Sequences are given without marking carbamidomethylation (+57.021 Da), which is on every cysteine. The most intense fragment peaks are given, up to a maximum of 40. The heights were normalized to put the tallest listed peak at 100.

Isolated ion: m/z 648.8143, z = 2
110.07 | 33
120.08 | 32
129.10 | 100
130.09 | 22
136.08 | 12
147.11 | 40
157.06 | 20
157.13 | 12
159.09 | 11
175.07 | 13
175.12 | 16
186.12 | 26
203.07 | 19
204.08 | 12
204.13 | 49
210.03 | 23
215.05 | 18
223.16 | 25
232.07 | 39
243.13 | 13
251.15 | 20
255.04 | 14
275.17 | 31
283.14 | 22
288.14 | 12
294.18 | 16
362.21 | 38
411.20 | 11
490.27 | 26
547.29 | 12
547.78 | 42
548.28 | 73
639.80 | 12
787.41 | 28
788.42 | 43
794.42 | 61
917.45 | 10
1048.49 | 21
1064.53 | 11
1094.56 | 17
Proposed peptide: SDN(+0.98)GKFVWSAGK
Confidence: 0.99
Close rivals: none
Elemental formula: C58H85N15O19
Calculated mass: 1295.6146 Da
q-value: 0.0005
Protein: Calreticulin (DPMN_030533, A0A9D4RI67)
Location: 45-56
Precursor neutral mass: 1295.614 Da
Assignments: 120.08 (imm. F), 129.10 (y1-H2O), 130.09 (y1-NH3), 147.11 (y1), 159.09 (imm. W), 175.07 (a2), 186.12 (y2-H2O), 203.07 (b2), 204.13 (y2), 275.17 (y3), 362.21 (y4), 490.27 (y9²⁺), 547.78 (y10²⁺), 548.28 (y5), 639.80 (p-H2O²⁺), 794.42 (y7), 1094.56 (y10)

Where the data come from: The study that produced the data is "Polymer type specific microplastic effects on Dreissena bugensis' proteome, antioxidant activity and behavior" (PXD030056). The analysed material came from Dreissena rostriformis bugensis. Sample conditions: material: digestive gland. Proteins were proteolysed with trypsin. The data come from Q Exactive HF-X.